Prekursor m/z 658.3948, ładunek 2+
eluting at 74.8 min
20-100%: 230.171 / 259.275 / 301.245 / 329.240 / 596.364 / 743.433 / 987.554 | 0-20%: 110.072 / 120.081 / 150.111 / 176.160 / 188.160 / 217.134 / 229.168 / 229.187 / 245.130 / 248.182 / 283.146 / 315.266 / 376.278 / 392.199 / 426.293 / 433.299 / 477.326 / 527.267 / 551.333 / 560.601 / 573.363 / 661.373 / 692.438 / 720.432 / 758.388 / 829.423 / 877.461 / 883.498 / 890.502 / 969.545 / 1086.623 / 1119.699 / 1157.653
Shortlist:
- [+229.1629]-VPFFYGK[+229.1629] [99%]
Mods: a TMT 6/10/11-plex tag on the N-terminus and a TMT 6/10/11-plex tag on K7
Mass error: +0.7 ppm
Protein's organism: Bacillus subtilis
Fragment assignments: 230.171 is whole tag, 987.554 is y6, 301.245 is a1, 329.240 is b1, 596.364 is y3, 743.433 is y4, 433.299 is y2, 890.502 is y5, 245.130 is int PF, 376.278 is y1, 217.134 is int PF-CO, 392.199 is int PFF, 720.432 is b4, 120.081 is Imm-F, 573.363 is b3, 692.438 is a4, 426.293 is b2, 883.498 is b5

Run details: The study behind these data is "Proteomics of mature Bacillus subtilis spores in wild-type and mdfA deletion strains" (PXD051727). The origin of the sample is Bacillus subtilis PY79. The sample: strain: PY79; material: mature spores; extract: high pH reversed-phase peptide fraction; fraction: 8. Protease used: trypsin. The instrument used was Orbitrap Fusion.